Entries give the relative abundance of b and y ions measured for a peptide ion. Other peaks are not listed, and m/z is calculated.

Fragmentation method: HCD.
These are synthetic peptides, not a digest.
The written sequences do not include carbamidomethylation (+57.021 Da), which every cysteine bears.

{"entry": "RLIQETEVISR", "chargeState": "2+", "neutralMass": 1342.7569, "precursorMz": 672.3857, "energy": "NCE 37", "peaks": {"175.12": [100, "y1"], "262.15": [11, "y2"], "474.30": [15, "y4"], "640.38": [17, "b5"], "704.39": [20, "y6"], "741.43": [10, "b6"], "833.44": [11, "y7"], "870.47": [58, "b7"], "961.49": [20, "y8"], "969.54": [36, "b8"], "1074.58": [30, "y9"], "1082.62": [12, "b9"], "1169.65": [11, "b10"], "1187.66": [31, "y10"]}}

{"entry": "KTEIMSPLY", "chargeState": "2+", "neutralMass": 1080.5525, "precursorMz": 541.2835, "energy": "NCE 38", "peaks": {"182.08": [100, "y1"], "230.15": [5, "b2"], "295.17": [15, "y2"], "359.19": [6, "b3"], "392.22": [15, "y3"], "472.28": [17, "b4"], "479.25": [6, "y4"], "603.32": [15, "b5"], "690.35": [69, "b6"], "723.37": [9, "y6"], "787.40": [8, "b7"], "900.49": [10, "b8"]}}

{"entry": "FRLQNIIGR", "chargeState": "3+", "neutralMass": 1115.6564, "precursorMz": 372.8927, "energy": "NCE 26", "peaks": {"173.12": [3, "y3²⁺"], "175.12": [9, "y1"], "229.66": [1, "y4²⁺"], "232.14": [45, "y2"], "273.16": [5, "b4²⁺"], "304.18": [6, "b2"], "330.18": [8, "b5²⁺"], "345.22": [100, "y3"], "386.73": [2, "b6²⁺"], "417.26": [4, "b3"], "458.31": [10, "y4"], "485.30": [2, "y8²⁺"], "545.32": [18, "b4"], "572.35": [8, "y5"], "659.36": [65, "b5"], "772.45": [7, "b6"]}}

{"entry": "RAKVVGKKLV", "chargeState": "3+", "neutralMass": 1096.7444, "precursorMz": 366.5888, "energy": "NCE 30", "peaks": {"118.09": [29, "y1"], "228.16": [43, "b4²⁺"], "231.17": [10, "y2"], "272.69": [8, "y5²⁺"], "277.69": [16, "b5²⁺"], "322.23": [18, "y6²⁺"], "356.24": [100, "b3"], "359.27": [26, "y3"], "370.25": [28, "b7²⁺"], "371.76": [4, "y7²⁺"], "434.30": [43, "b8²⁺"], "455.31": [59, "b4"], "487.36": [6, "y4"], "490.84": [40, "b9²⁺"], "544.38": [53, "y5"], "554.38": [11, "b5"], "611.40": [10, "b6"], "643.45": [18, "y6"], "739.49": [33, "b7"]}}